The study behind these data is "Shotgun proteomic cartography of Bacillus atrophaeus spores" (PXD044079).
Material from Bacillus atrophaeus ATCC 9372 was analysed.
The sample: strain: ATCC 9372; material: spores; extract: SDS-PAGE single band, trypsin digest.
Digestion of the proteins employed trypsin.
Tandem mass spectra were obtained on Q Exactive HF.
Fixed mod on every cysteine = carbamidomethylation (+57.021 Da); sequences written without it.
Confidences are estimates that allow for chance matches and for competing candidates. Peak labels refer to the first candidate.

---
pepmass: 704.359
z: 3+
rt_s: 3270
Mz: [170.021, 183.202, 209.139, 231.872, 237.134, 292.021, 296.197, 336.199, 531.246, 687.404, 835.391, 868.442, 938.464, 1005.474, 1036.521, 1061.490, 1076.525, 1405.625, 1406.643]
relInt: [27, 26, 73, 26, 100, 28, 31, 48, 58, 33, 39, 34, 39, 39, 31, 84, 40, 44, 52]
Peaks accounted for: y9 1005.474 | y10 1076.525 | y13 1405.625 | b2 237.134 | b3 336.199 | a2 209.139
Potential peptides:
- HVVIEKPMTATAEEGEELK 90%
Monoisotopic mass: 2110.0616 Da | Intensity explained: 40% | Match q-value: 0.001 | From protein: Oxidoreductase (BATR1942_14725, A0ABM5M1E2) | Position in protein: 89-107 | Observed mass: 2110.055 Da | Order not fixed by the main ion series: H1-V2, I4-K6, P7-T9, T11-K19